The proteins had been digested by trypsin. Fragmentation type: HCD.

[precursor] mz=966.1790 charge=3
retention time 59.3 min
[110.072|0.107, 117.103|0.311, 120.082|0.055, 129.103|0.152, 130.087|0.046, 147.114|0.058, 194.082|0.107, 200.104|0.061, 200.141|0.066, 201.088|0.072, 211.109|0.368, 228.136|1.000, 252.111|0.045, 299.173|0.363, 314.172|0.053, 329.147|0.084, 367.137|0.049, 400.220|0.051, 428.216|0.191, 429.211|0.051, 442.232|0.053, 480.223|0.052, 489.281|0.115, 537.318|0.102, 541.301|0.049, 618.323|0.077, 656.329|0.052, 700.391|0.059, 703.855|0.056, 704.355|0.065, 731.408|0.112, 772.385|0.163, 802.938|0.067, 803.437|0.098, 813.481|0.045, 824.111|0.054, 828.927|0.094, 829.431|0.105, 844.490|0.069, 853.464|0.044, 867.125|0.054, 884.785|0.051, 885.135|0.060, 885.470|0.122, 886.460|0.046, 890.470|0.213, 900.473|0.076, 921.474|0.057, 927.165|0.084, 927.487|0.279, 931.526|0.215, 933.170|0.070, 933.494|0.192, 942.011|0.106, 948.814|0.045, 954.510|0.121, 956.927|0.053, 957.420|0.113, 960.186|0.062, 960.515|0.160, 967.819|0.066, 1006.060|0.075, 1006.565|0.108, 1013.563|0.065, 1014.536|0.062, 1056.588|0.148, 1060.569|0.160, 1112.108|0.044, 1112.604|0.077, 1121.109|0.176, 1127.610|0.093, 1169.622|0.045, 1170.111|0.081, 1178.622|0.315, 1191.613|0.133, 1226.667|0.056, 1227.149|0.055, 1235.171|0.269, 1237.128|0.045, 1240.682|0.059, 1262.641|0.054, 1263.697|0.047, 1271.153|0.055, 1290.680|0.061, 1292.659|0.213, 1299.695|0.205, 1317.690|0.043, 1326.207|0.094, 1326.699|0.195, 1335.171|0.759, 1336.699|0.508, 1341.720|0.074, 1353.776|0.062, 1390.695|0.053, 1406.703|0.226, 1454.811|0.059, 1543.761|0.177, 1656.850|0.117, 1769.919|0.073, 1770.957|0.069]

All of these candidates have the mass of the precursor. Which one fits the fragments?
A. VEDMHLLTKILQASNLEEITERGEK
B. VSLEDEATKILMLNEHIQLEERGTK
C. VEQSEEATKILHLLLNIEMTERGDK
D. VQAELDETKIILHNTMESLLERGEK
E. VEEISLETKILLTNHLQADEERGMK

VQAELDETKIILHNTMESLLERGEK, candidate D.

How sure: 0.99
Peak assignments: 110.07 is imm H, 129.10 is y1-18, 130.09 is y1-17, 147.11 is y1, 200.10 is int. QA, 200.14 is a2, 201.09 is int. AE, 211.11 is b2-17, 228.14 is b2, 252.11 is int. HN, 299.17 is b3, 314.17 is int. AEL, 329.15 is int. QAE, 400.22 is a4, 428.22 is b4, 442.23 is int. QAEL, 489.28 is y4, 541.30 is b5, 618.32 is y5, 656.33 is b6, 703.86 is y12^2, 704.36 is y12^2+i, 731.41 is y6, 772.39 is y13^2, 802.94 is b14^2, 803.44 is b14^2+i, 828.93 is y14^2, 829.43 is y14^2+i, 844.49 is y7, 853.46 is b15^2, 885.47 is y15^2, 890.47 is y23^3, 931.53 is y8, 933.49 is y16-17^2, 942.01 is y16^2, 1006.06 is y17^2, 1006.57 is y17^2+i, 1056.59 is y18^2, 1060.57 is y9, 1112.11 is y19-18^2, 1112.60 is y19-18^2+i, 1121.11 is y19^2, 1127.61 is b10, 1169.62 is y20-18^2, 1170.11 is y20-17^2, 1178.62 is y20^2, 1191.61 is y10, 1235.17 is y21^2, 1240.68 is b11, 1290.68 is y22-18^2, 1292.66 is y11, 1299.70 is y22^2, 1326.21 is y23-18^2, 1326.70 is y23-17^2, 1353.78 is b12, 1406.70 is y12, 1543.76 is y13, 1656.85 is y14, 1769.92 is y15